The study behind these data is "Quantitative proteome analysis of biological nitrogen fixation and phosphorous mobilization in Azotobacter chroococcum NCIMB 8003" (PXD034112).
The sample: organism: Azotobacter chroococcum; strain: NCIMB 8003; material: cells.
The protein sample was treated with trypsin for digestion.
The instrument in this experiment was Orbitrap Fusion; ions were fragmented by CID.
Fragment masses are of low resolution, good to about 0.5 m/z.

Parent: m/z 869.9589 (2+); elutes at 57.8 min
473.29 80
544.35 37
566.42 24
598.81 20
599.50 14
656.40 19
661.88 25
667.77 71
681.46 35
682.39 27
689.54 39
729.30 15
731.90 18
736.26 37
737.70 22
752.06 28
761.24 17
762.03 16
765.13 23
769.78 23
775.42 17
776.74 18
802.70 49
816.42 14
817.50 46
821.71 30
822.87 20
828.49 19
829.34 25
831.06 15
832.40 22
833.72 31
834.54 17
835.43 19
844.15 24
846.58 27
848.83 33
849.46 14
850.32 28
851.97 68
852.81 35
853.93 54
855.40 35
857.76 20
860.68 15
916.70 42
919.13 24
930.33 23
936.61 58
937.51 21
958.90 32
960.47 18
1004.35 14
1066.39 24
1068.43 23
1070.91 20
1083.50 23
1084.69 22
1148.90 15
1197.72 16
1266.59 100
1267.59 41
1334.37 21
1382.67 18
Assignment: SLRGELFGGSFDVQAR (99%)
Modified residues: none | Molecular formula: C76H119N23O24 | Explained intensity: 22% | Bonds covered: 6 of 15 | Measured neutral mass: 1737.903 Da | Residues the ladder does not order: S1-R3, G4-E5, G8-S10, F11-D12, V13-R16
Labelled peaks: 1266.59 (b12); 473.29 (y4); 936.61 (y9); 1267.59 (b12 M+1); 1083.50 (y10); 937.51 (y9 M+1); 598.81 (y11^2); 656.40 (b6); 1382.67 (y13); 775.42 (a7); 1004.35 (b10)